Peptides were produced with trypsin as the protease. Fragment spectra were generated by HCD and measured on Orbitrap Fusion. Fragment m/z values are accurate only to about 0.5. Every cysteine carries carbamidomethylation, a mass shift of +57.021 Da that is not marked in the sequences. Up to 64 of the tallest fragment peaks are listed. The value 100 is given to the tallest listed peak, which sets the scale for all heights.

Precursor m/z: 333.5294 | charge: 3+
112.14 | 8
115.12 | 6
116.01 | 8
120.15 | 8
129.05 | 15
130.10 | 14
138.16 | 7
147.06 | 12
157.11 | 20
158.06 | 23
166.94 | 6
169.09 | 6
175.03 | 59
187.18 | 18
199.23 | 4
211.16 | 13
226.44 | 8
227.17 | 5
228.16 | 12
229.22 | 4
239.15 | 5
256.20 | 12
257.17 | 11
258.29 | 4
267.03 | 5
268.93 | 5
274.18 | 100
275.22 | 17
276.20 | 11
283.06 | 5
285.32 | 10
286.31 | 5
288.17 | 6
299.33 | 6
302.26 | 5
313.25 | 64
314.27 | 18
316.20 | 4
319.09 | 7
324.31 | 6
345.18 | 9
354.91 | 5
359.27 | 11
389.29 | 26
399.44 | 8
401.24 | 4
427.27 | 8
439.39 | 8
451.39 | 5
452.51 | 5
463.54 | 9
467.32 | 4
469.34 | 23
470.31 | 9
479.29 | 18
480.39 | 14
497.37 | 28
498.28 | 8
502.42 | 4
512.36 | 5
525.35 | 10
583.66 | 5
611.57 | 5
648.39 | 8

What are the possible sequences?
RVGPSIDVR
Match confidence: firm

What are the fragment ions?
157.11 is y1-H2O or b3^2, 175.03 is y1, 228.16 is a2, 239.15 is b2-NH3, 256.20 is b2, 274.18 is y2, 285.32 is a3, 313.25 is b3, 389.29 is y3, 479.29 is b5-H2O, 497.37 is b5, 498.28 is b5 13C, 502.42 is y4

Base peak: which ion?
The peak at m/z 274.18 comes from y2, that is, the last 2 residues (VR), charge 1+.

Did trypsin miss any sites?
1 found, after R1.

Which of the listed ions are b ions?
b2, b3 and b5.